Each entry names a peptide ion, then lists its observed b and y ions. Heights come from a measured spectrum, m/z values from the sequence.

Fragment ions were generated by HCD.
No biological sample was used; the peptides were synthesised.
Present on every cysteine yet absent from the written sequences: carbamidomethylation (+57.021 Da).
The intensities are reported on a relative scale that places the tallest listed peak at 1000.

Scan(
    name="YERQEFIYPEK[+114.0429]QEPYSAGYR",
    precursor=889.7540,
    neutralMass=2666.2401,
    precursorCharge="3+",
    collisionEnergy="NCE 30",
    peaks={175.119: (50, "y1"), 353.661: (10, "b5 2+"), 395.204: (50, "y3"), 407.198: (60, "y7 2+"), 427.196: (40, "b6 2+"), 449.214: (30, "b3"), 466.241: (50, "y4"), 553.273: (110, "y5"), 577.273: (20, "b4"), 656.818: (80, "y10 2+"), 678.317: (20, "b10 2+"), 706.315: (100, "b5"), 716.336: (60, "y6"), 721.339: (10, "y11 2+"), 769.865: (440, "y12 2+"), 799.386: (10, "b11 2+"), 813.389: (1000, "y7"), 851.397: (120, "y13 2+"), 853.384: (220, "b6"), 863.415: (20, "b12 2+"), 927.936: (20, "b13 2+"), 942.432: (350, "y8"), 966.468: (500, "b7"), 1070.490: (310, "y9"), 1129.531: (720, "b8"), 1312.628: (70, "y10"), 1355.627: (90, "b10"), 1441.671: (40, "y11"), 1538.723: (90, "y12"), 1701.787: (10, "y13")}
)

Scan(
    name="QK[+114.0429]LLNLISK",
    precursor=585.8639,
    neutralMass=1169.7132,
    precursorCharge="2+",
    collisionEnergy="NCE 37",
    peaks={147.113: (330, "y1"), 234.145: (1000, "y2"), 347.229: (250, "y3"), 371.204: (40, "b2"), 460.313: (150, "y4"), 484.288: (60, "b3"), 574.356: (270, "y5"), 597.372: (20, "b4"), 687.440: (330, "y6"), 711.415: (70, "b5"), 800.524: (350, "y7"), 824.499: (60, "b6"), 1042.662: (30, "y8")}
)

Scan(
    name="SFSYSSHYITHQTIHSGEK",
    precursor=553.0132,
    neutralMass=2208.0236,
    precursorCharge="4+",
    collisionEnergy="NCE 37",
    peaks={147.113: (600, "y1"), 235.108: (840, "b2"), 276.155: (70, "y2"), 333.177: (330, "y3"), 420.209: (870, "y4"), 518.762: (380, "y9 2+"), 546.606: (90, "y14 3+"), 557.268: (820, "y5"), 569.286: (120, "y10 2+"), 575.617: (120, "y15 3+"), 670.352: (330, "y6"), 707.360: (280, "y12 2+"), 771.400: (1000, "y7"), 775.889: (100, "y13 2+"), 819.405: (130, "y14 2+"), 862.921: (430, "y15 2+"), 899.458: (380, "y8"), 1036.517: (130, "y9"), 1137.565: (380, "y10"), 1250.649: (120, "y11")}
)

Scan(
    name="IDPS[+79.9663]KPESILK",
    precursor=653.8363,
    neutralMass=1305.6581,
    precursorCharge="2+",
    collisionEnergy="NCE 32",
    peaks={147.113: (450, "y1"), 229.118: (230, "b2"), 260.197: (200, "y2"), 295.181: (190, "y5 2+"), 343.708: (70, "y6 2+"), 407.755: (40, "y7 2+"), 460.313: (100, "y4"), 539.781: (160, "y9 2+"), 597.294: (60, "y10 2+"), 686.408: (1000, "y6"), 814.503: (110, "y7"), 1078.554: (40, "y9")}
)

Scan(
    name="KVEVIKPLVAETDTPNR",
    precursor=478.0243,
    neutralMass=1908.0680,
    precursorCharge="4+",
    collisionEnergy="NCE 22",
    peaks={175.119: (20, "y1"), 193.611: (260, "y3 2+"), 228.171: (20, "b2"), 244.135: (130, "y4 2+"), 289.162: (40, "y2"), 301.648: (10, "y5 2+"), 352.172: (80, "y6 2+"), 357.213: (30, "b3"), 359.906: (20, "b10 3+"), 386.215: (1000, "y3"), 402.920: (40, "b11 3+"), 436.603: (40, "b12 3+"), 454.302: (40, "b8 2+"), 456.282: (50, "b4"), 487.262: (360, "y4"), 503.837: (160, "b9 2+"), 508.628: (90, "b14 3+"), 539.355: (210, "b10 2+"), 569.366: (360, "b5"), 602.289: (240, "y5"), 603.876: (390, "b11 2+"), 654.400: (80, "b12 2+"), 697.461: (30, "b6"), 703.337: (80, "y6"), 711.914: (630, "b13 2+"), 762.438: (40, "b14 2+"), 832.380: (10, "y7")}
)

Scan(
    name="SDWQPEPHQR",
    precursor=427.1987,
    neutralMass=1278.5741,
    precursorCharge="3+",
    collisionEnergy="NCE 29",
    peaks={175.119: (80, "y1"), 203.066: (160, "b2"), 220.622: (50, "y3 2+"), 269.148: (440, "y4 2+"), 303.178: (130, "y2"), 382.196: (330, "y6 2+"), 389.146: (50, "b3"), 440.236: (110, "y3"), 517.204: (10, "b4"), 537.289: (1000, "y4"), 666.332: (100, "y5"), 763.385: (670, "y6"), 891.443: (10, "y7")}
)

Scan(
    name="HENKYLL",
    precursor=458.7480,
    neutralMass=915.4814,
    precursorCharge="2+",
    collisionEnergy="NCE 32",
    peaks={132.102: (1000, "y1"), 245.186: (200, "y2"), 267.109: (300, "b2"), 336.659: (270, "b5 2+"), 381.152: (80, "b3"), 393.201: (270, "b6 2+"), 509.247: (370, "b4"), 672.310: (270, "b5")}
)

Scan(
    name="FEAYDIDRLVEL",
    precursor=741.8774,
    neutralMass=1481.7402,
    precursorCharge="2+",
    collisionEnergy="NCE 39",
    peaks={132.102: (110, "y1"), 261.145: (20, "y2"), 277.118: (1000, "b2"), 348.155: (210, "b3"), 568.303: (10, "y9 2+"), 629.398: (150, "y5"), 744.425: (110, "y6"), 857.509: (180, "y7"), 972.536: (160, "y8"), 1010.458: (70, "b8"), 1123.542: (30, "b9"), 1135.599: (120, "y9"), 1206.636: (200, "y10"), 1222.610: (20, "b10"), 1335.679: (30, "y11")}
)

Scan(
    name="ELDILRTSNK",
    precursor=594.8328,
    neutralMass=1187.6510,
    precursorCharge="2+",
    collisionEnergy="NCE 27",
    peaks={147.113: (306, "y1"), 243.134: (306, "b2"), 261.156: (194, "y2"), 348.188: (83, "y3"), 358.161: (444, "b3"), 416.256: (500, "y7 2+"), 449.235: (111, "y4"), 471.245: (83, "b4"), 473.769: (472, "y8 2+"), 530.311: (444, "y9 2+"), 605.337: (389, "y5"), 718.421: (722, "y6"), 740.430: (139, "b6"), 831.505: (361, "y7"), 841.478: (56, "b7"), 928.510: (250, "b8"), 946.532: (1000, "y8"), 1042.553: (389, "b9"), 1059.616: (139, "y9")}
)

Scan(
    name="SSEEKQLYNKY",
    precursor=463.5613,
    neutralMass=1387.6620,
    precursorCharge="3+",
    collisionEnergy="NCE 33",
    peaks={175.071: (870, "b2"), 182.081: (530, "y1"), 294.145: (60, "y4 2+"), 304.114: (70, "b3"), 310.176: (1000, "y2"), 345.159: (30, "b6 2+"), 424.219: (820, "y3"), 433.157: (140, "b4"), 478.764: (270, "y7 2+"), 543.285: (280, "y8 2+"), 561.251: (110, "b5"), 587.282: (900, "y4"), 604.301: (30, "b10 2+"), 607.806: (230, "y9 2+"), 651.322: (360, "y10 2+"), 689.310: (490, "b6"), 700.366: (420, "y5"), 802.394: (110, "b7"), 828.425: (230, "y6"), 956.520: (180, "y7"), 1085.563: (40, "y8")}
)

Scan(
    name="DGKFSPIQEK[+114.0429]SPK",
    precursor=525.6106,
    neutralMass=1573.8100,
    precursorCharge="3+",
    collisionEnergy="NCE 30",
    peaks={147.113: (70, "y1"), 244.166: (140, "y2"), 301.151: (50, "b3"), 316.656: (480, "b6 2+"), 331.198: (280, "y3"), 373.198: (30, "b7 2+"), 437.227: (30, "b8 2+"), 448.219: (50, "b4"), 520.790: (80, "y8 2+"), 535.251: (1000, "b5"), 573.336: (320, "y4"), 632.304: (460, "b6"), 702.378: (730, "y5"), 745.388: (390, "b7"), 830.437: (940, "y6"), 873.446: (70, "b8"), 943.521: (50, "y7"), 1040.573: (30, "y8")}
)